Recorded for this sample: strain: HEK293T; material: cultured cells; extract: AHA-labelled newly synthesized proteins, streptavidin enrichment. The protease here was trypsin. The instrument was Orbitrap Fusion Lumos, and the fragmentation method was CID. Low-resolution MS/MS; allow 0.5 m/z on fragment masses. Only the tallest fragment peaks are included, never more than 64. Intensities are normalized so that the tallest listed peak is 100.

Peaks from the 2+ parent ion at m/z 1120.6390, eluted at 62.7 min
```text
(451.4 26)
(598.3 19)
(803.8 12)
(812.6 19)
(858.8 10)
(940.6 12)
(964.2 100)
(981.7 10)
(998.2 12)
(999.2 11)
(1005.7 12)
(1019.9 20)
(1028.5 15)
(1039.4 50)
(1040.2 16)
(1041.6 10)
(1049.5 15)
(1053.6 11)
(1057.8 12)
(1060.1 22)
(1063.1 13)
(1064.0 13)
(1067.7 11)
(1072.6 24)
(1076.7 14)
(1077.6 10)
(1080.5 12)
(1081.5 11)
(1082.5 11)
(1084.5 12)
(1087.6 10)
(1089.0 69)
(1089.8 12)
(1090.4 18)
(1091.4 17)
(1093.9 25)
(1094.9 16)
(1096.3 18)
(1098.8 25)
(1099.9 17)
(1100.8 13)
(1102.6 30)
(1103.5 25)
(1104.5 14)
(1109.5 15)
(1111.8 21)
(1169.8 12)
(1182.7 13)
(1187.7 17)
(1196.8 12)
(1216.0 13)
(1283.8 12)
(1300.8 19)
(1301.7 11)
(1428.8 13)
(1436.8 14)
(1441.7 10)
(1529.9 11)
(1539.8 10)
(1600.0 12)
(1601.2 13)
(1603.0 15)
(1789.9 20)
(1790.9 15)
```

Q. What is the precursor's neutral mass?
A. 2239.263 Da [(m/z − 1.00728) × 2].

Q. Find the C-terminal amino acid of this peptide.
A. Residue: lysine (K).

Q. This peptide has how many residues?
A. It has 14 residues.

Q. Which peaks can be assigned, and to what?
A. {"y1": 451.4, "y2": 598.3, "y4": 812.6, "y6": 1053.6, "y7": 1182.7, "y8": 1283.8, "y9²⁺": 858.8, "y11²⁺": 964.2, "b8": 1187.7, "b9": 1300.8, "b10": 1428.8, "b11": 1529.9, "b13": 1789.9, "b7-NH3": 1041.6, "y5 or b6-NH3": 940.6, "precursor-H2O²⁺": 1111.8, "b9 13C": 1301.7, "b13 13C": 1790.9}

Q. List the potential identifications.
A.
1. [Acetyl]-AAEPNK[TMTpro]TEIQTLFK[TMTpro] - 99%

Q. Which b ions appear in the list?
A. b8, b9, b10, b11 and b13.